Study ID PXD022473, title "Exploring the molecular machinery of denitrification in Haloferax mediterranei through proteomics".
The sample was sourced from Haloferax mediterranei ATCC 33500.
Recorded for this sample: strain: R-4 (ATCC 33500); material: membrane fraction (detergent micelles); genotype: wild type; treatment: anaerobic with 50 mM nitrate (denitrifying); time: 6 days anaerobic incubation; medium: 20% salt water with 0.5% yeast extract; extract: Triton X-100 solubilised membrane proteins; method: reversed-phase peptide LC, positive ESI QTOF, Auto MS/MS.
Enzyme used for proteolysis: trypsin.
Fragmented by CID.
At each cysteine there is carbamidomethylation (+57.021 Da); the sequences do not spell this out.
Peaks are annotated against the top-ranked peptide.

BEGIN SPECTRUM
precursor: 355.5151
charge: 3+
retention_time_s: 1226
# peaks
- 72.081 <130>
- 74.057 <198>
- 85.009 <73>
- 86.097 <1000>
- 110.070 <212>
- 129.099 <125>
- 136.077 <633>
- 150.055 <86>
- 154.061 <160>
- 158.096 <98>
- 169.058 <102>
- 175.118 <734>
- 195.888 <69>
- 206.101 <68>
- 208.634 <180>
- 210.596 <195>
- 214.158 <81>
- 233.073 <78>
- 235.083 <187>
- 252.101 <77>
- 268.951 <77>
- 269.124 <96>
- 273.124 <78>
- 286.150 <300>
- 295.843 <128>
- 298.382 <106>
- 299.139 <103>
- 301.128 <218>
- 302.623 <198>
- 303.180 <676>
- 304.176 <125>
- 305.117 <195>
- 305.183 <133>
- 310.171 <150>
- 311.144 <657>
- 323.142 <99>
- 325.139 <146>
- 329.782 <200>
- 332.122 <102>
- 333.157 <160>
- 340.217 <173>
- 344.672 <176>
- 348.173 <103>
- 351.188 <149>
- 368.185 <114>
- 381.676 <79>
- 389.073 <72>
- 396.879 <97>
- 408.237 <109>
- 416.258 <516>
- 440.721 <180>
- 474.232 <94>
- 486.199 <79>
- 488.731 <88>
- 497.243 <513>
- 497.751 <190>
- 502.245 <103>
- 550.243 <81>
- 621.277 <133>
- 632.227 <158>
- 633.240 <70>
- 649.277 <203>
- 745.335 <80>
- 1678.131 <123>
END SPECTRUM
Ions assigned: 175.118 is y1, 303.180 is y2, 416.258 is y3, 208.634 is y3++, 497.243 is y7++, 323.142 is b3, 649.277 is b5, 325.139 is b5++, 381.676 is b6++, 286.150 is y2-NH3, 488.731 is y7-NH3++, 169.058 is b2-NH3, 745.335 is b6-NH3, 621.277 is a5, 301.128 is internal HY, 86.097 is L/I immonium, 110.070 is H immonium, 136.077 is Y immonium
Sequences that fit:
1. ANHYYIQR - fairly confident, 95%
PTMs: none; Chemical formula: C48H69N15O13; Calculated mass: 1063.5199 Da; Precursor error: +3.3 ppm; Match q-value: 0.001; Protein: ABC-type iron(III) transport system,substrate-binding protein (sfuA, I3R5I9); Species: Haloferax mediterranei; Measured neutral mass: 1063.523 Da